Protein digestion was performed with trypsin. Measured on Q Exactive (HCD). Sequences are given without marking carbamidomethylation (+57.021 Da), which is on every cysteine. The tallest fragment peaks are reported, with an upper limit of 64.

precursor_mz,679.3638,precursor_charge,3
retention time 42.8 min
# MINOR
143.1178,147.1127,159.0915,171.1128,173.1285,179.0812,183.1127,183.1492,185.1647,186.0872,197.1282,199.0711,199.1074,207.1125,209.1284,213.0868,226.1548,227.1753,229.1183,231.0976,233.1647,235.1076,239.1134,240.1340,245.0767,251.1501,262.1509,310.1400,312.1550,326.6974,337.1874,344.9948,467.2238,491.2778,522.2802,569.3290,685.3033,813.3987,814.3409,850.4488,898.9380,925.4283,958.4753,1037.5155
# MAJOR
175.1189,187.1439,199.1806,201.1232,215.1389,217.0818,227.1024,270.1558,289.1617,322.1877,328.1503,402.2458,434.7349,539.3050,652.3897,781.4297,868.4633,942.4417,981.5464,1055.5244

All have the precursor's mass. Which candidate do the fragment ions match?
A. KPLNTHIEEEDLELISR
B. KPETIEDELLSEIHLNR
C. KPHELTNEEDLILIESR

The answer is KPETIEDELLSEIHLNR, option B.

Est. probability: 99%
Fragment annotation:
m/z 868.4633: y7+
m/z 539.3050: y4+
m/z 942.4417: b8+
m/z 1055.5244: b9+
m/z 981.5464: y8+
m/z 402.2458: y3+
m/z 652.3897: y5+
m/z 187.1439: int(TI-CO)
m/z 175.1189: y1+
m/z 781.4297: y6+
m/z 270.1558: y4++
m/z 199.1806: int(LL-CO)
m/z 434.7349: y7++
m/z 289.1617: y2+
m/z 201.1232: int(LS)
m/z 328.1503: int(PET)
m/z 227.1024: int(PE)
m/z 217.0818: int(SE)
m/z 215.1389: int(TI)
m/z 813.3987: b7+
m/z 199.1074: int(PE-CO)
m/z 226.1548: b2+
m/z 245.0767: int(ED)
m/z 491.2778: y8++
m/z 197.1282: int(TI-H2O)
m/z 231.0976: int(ET)
m/z 251.1501: int(IH)
m/z 326.6974: y5++
m/z 173.1285: int(LS-CO)
m/z 227.1753: int(LL)
m/z 310.1400: int(PET-H2O)
m/z 183.1127: int(LS-H2O)
m/z 209.1284: b2-NH3+
m/z 522.2802: y4-NH3+
m/z 850.4488: y7-H2O+
m/z 569.3290: b5+
m/z 337.1874: b3-H2O+
m/z 213.0868: int(ET-H2O)
m/z 199.0711: int(SE-H2O)
m/z 685.3033: int(PETIED)
m/z 467.2238: int(SEIH)
m/z 1037.5155: b9-H2O+